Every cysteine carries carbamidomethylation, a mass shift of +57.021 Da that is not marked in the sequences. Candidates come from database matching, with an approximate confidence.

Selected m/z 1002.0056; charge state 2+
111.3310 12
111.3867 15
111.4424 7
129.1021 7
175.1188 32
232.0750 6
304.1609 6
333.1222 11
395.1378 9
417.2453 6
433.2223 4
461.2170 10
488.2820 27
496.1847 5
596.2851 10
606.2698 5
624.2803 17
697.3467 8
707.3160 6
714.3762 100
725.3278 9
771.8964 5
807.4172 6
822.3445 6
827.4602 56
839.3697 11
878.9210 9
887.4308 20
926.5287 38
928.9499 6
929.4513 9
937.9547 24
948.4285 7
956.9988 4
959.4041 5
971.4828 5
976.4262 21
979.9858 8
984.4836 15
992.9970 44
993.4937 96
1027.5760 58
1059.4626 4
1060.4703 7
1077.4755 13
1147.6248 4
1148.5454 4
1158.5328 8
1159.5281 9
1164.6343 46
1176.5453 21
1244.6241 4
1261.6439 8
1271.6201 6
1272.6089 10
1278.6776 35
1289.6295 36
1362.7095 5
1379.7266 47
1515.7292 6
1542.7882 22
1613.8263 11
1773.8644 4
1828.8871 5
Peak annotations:
y1	175.1188
y2	304.1609
y3	417.2453
y4	488.2820
y6	714.3762
y7	827.4602
y8	926.5287
y9	1027.5760
y10	1164.6343
y11	1278.6776
y12	1379.7266
y13	1542.7882
y13^2+	771.8964
y14	1613.8263
y14^2+	807.4172
y15	1773.8644
y15^2+	887.4308
y16^2+	937.9547
b4	461.2170
b5	624.2803
b6	725.3278
b7	839.3697
b8	976.4262
b9	1077.4755
b10	1176.5453
b11	1289.6295
b13	1515.7292
b16	1828.8871
y6-17	697.3467
y11-17	1261.6439
y12-17	1362.7095
y15-17^2+	878.9210
y16-18^2+	928.9499
b5-18	606.2698
b6-18	707.3160
b7-17	822.3445
b8-17	959.4041
b9-18	1059.4626
b10-18	1158.5328
b10-17	1159.5281
b11-18	1271.6201
b11-17	1272.6089
a4	433.2223
a5	596.2851
a8	948.4285
a10	1148.5454
precursor-18^2+	992.9970
precursor-17^2+	993.4937
int CA	232.0750
int TCA	333.1222
int CAY	395.1378
int TCAY	496.1847
y16-18^2+ isotope	929.4513
Call: KTCAYTNHTVLPEALER, high, 99%
PTMs: only the fixed ones
Mass error: +1.2 ppm
Bonds covered: 15 of 16
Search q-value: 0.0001
Order not fixed by the main ion series: P12-E13

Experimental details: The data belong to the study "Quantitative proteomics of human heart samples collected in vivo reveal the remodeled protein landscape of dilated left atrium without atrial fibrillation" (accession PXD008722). Source species: Homo sapiens. Conditions of this sample: material: right atrium biopsy; clinical group: mitral valve regurgitation; fraction: 10. The peptides come from proteins digested with trypsin. These are HCD spectra acquired on Q Exactive.